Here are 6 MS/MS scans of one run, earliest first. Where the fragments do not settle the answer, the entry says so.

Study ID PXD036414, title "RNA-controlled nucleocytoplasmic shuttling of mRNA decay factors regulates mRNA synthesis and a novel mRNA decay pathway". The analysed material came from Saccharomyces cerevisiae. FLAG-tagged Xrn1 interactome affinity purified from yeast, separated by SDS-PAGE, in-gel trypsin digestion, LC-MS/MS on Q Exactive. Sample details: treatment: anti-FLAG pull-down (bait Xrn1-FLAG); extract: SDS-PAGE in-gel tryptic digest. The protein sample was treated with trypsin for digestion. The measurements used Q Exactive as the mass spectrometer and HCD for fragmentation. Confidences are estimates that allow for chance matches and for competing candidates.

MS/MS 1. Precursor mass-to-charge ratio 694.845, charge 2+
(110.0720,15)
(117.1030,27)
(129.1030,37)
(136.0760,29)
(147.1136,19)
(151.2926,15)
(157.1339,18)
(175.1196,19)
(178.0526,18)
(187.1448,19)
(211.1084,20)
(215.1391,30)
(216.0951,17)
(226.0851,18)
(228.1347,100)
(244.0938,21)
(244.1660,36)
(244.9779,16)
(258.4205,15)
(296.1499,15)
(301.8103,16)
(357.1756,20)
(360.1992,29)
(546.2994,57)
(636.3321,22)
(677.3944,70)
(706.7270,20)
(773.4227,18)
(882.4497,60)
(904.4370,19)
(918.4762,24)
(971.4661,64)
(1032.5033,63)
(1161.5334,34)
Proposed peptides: {"INEN(deam)GSNLSVGQR": "75%", "INENGSN(deam)LSVGQR": "10%"}
Localization is not certain.
What each peak is, assuming the first:
ion	m/z
y(1)	175.12
y(3)	360.20
y(5)	546.30
y(7)	773.42
y(10)	1032.50
y(11)	1161.53
b(2)	228.13
b(3)	357.18
b(2)-NH3	211.11

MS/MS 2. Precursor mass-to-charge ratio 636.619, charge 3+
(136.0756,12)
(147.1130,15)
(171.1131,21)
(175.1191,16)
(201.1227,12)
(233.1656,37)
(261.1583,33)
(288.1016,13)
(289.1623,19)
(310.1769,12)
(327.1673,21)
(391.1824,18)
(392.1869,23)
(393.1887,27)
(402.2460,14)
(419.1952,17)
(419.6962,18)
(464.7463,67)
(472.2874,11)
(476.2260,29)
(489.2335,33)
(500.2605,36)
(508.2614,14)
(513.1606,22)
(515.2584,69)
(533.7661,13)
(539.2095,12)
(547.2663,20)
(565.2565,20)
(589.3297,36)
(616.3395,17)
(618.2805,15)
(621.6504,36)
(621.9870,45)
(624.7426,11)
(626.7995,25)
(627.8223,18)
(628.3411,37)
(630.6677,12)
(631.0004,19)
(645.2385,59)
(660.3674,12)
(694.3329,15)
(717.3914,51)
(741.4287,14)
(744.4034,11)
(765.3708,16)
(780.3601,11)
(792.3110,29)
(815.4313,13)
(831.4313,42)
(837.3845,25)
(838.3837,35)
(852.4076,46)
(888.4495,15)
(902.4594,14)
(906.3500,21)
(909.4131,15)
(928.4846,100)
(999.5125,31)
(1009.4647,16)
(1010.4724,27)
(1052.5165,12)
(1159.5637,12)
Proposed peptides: {"RSS(ph)YAFNNGNGATNLNK": "55%", "RS(ph)SYAFNNGNGATNLNK": "45%"}
Localization is not certain.
What each peak is, assuming the first:
ion	m/z
y(1)	147.11
y(2)	261.16
y(5)	589.33
y(6)	660.37
y(7)	717.39
y(8)	831.43
y(9)	888.45
b(5)	645.24
b(6)	792.31
b(7)	906.35
b(9)(2+)	539.21
b(11)(2+)	624.74
b(4)-H3PO4	476.23
b(5)-H3PO4	547.27
b(6)-H3PO4	694.33
immonium Y	136.08

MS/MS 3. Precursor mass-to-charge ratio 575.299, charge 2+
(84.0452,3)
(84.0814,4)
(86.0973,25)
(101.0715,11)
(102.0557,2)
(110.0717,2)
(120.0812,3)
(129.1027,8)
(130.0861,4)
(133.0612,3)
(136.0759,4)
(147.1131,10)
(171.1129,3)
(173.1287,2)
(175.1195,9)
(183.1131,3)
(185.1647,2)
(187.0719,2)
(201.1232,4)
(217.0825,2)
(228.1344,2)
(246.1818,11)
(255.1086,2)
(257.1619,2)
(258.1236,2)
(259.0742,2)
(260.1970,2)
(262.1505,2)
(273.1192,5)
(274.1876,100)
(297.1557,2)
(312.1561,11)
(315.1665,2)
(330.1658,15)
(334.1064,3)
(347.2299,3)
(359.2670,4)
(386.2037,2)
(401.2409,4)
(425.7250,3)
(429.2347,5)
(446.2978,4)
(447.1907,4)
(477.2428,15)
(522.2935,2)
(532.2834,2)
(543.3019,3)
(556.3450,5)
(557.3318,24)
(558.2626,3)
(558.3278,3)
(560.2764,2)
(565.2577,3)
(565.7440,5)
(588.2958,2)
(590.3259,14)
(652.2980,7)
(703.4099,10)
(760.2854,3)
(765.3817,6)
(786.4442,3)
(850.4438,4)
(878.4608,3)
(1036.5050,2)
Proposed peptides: {"LGQ(deam)M(ox)IISQSR": "99%"}
Chemical formula: C47H84N14O17S
Theoretical neutral mass: 1148.5860 Da
What each peak is:
ion	m/z
y(1)	175.12
y(2)	262.15
y(4)	477.24
y(5)	590.33
y(6)	703.41
y(7)	850.44
y(7)(2+)	425.73
y(9)	1036.51
b(2)	171.11
b(4)	447.19
b(5)	560.28
y(7)-CH4SO	786.44
a(5)	532.28
precursor-CH4SO(2+)	543.30
GQ(deam)M(ox) internal	334.11
immonium Q-NH3	84.05
immonium L/I	86.10
immonium Q	101.07

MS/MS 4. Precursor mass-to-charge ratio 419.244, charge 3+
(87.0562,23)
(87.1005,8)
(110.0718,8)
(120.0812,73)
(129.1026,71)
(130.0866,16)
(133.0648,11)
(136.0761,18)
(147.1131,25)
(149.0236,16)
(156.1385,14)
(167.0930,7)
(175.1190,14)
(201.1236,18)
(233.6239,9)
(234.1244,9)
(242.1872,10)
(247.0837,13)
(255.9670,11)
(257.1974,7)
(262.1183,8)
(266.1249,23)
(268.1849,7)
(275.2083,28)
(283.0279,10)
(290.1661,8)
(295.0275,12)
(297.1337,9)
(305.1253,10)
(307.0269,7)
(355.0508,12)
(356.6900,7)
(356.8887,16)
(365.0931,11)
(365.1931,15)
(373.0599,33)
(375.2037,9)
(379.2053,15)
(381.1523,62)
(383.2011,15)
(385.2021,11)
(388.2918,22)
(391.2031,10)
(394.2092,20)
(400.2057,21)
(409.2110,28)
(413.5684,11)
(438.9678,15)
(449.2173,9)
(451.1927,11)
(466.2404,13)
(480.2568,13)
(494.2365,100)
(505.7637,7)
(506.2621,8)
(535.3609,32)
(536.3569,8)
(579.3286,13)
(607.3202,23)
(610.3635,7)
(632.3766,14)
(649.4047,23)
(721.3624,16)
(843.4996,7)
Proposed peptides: {"(cam)-AHDLLNFIKK": "55%", "AH(cam)DLLNFIKK": "15%"}
Localization is not certain.
What each peak is, assuming the first:
ion	m/z
y(1)	147.11
y(2)	275.21
y(3)	388.29
y(4)	535.36
y(4)(2+)	268.18
y(5)	649.40
b(2)	266.12
b(3)	381.15
b(4)	494.24
b(5)	607.32
b(6)	721.36
y(1)-H2O	129.10
y(1)-NH3	130.09
y(2)-H2O	257.20
y(5)-NH3	632.38
a(4)	466.24
a(5)	579.33
precursor-NH3(3+)	413.57
NF-CO internal	234.12
IK internal	242.19
NF internal	262.12
LNF internal	375.20
immonium N	87.06
immonium H	110.07
immonium F	120.08

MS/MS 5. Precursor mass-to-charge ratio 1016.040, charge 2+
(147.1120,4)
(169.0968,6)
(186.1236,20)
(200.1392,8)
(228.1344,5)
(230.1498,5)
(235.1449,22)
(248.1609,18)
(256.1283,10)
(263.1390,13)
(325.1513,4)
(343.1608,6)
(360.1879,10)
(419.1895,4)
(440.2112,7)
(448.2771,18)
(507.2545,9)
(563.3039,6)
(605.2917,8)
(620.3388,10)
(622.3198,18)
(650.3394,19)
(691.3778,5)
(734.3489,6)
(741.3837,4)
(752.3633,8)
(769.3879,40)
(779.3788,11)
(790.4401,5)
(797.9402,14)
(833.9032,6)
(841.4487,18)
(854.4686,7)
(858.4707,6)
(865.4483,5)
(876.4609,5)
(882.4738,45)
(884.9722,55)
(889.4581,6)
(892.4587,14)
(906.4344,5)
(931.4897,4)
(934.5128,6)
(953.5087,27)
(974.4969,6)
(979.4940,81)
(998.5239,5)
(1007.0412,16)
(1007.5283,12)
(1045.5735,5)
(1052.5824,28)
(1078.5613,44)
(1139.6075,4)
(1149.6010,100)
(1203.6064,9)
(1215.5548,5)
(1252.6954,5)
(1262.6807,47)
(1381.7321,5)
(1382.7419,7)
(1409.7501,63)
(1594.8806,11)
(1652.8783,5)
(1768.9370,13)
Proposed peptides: {"YVSSK(cam)FIAVSLESDSLTK": "90%"}
Chemical formula: C91H147N21O31
Theoretical neutral mass: 2030.0572 Da
What each peak is:
ion	m/z
y(1)	147.11
y(2)	248.16
y(4)	448.28
y(5)	563.30
y(6)	650.34
y(7)	779.38
y(8)	892.46
y(9)	979.49
y(10)	1078.56
y(11)	1149.60
y(12)	1262.68
y(13)	1409.75
y(14)	1594.88
y(14)(2+)	797.94
y(15)(2+)	841.45
y(16)	1768.94
y(16)(2+)	884.97
y(17)(2+)	934.51
b(2)	263.14
b(5)	622.32
b(6)	769.39
b(7)	882.47
b(8)	953.51
b(9)	1052.58
b(10)	1139.61
b(11)	1252.70
b(12)	1381.73
b(12)(2+)	691.38
y(2)-H2O	230.15
y(16)-NH3(2+)	876.46
b(4)-H2O	419.19
b(5)-NH3	605.29
b(6)-NH3	752.36
b(7)-NH3	865.45
a(2)	235.14
precursor-H2O(2+)	1007.04
precursor-NH3(2+)	1007.53
SSK(cam) internal	360.19
SSK(cam)F internal	507.25
b(12) iso1	1382.74

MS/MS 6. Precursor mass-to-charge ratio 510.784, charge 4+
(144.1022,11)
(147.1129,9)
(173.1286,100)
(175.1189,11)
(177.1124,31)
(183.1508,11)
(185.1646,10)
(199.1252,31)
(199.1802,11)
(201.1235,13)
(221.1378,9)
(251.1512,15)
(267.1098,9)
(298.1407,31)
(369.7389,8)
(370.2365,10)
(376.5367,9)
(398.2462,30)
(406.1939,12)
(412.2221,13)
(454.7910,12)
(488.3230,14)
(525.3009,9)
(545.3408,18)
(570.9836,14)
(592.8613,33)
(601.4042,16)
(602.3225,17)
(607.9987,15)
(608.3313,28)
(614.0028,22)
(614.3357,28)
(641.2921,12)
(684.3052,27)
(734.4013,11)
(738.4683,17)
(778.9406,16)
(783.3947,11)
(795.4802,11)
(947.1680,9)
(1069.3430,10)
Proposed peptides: {"SLEHQNFYLLH(cam)LSLLR": "70%"}
What each peak is:
ion	m/z
y(1)	175.12
y(4)	488.32
y(5)	601.40
y(6)	795.48
y(6)(2+)	398.25
y(7)(2+)	454.79
y(9)(2+)	592.86
y(12)(3+)	525.30
y(13)(3+)	570.98
y(14)(3+)	614.00
b(2)	201.12
b(5)(2+)	298.14
y(12)-NH3(2+)	778.94
a(2)	173.13
EH internal	267.11
y(14)(3+) iso1	614.34